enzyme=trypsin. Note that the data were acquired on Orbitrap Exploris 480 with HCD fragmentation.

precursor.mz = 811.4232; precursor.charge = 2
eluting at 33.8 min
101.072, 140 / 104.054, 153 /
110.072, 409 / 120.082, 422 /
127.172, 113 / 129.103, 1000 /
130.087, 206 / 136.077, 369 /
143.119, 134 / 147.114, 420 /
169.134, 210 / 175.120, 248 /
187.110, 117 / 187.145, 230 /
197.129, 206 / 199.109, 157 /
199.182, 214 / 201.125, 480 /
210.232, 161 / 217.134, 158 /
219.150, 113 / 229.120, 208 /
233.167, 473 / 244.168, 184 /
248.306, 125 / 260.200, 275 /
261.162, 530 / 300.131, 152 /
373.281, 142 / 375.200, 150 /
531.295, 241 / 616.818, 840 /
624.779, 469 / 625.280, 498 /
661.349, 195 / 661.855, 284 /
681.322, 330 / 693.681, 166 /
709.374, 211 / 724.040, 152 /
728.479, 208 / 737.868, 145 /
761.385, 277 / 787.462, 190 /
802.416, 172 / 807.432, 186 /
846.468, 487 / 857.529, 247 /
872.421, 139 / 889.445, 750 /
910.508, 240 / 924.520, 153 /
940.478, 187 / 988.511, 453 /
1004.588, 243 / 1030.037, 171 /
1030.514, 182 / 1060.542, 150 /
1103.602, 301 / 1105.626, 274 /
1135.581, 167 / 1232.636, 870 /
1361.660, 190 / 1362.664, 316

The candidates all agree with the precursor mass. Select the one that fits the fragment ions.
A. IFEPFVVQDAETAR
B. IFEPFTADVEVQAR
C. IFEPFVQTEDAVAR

C - IFEPFVQTEDAVAR. Matches (b and y ions) = 8 for A, 7 for B and 10 for C.

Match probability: 0.99
Fragment assignments: 101.072: immonium Q; 120.082: immonium F; 175.120: y1; 233.167: a2; 261.162: b2; 531.295: y5; 616.818: y11 2+; 761.385: y7; 802.416: precursor-H2O 2+; 872.421: y8-NH3; 889.445: y8; 988.511: y9; 1135.581: y10; 1232.636: y11; 1361.660: y12